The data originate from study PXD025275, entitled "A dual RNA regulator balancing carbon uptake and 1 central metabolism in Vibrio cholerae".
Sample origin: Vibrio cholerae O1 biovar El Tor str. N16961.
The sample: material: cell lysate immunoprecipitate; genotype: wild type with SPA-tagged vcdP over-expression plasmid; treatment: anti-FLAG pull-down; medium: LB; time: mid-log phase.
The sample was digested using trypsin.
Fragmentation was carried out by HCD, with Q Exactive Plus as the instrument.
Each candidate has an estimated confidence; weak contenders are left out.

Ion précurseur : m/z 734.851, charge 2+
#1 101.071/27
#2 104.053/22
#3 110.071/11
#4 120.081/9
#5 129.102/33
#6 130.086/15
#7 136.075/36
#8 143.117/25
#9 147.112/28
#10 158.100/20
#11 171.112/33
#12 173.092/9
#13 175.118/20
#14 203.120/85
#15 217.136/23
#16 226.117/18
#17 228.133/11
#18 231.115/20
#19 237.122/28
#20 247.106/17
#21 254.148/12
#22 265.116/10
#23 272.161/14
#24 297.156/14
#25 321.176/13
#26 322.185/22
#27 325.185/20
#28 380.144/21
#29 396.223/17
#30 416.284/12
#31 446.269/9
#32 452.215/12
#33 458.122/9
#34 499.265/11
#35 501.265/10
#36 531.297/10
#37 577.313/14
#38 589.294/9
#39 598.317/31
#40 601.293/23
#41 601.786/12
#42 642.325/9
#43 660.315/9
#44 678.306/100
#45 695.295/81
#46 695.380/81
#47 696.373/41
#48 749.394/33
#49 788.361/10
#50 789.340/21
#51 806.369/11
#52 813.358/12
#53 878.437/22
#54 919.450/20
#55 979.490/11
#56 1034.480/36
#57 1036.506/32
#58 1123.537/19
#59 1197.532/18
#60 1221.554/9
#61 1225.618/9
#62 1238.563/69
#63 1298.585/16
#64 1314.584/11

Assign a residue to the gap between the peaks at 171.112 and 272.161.
Spacing 101.049 -> threonine (T), residue mass 101.048.

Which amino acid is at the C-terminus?
Residue: lysine (K).

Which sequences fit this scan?
VATYDLQPEMSSK (99%)

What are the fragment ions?
678.306,y6
1034.480,y9
136.075,immonium Y
171.112,b2
129.102,y1-H2O
147.112,y1
101.071,immonium Q
143.117,a2
104.053,immonium M
789.340,y7-NH3
380.144,internal TYD
919.450,y8
1197.532,y10
1298.585,y11
130.086,y1-NH3
272.161,b3
321.176,y3
254.148,b3-H2O
452.215,y4
806.369,y7
788.361,y7-H2O

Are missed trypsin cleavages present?
The peptide contains none.

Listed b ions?
b2 and b3.

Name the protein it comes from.
2,3-bisphosphoglycerate-independent phosphoglycerate mutase (gpmI, Q9KV22), residues 363 to 375.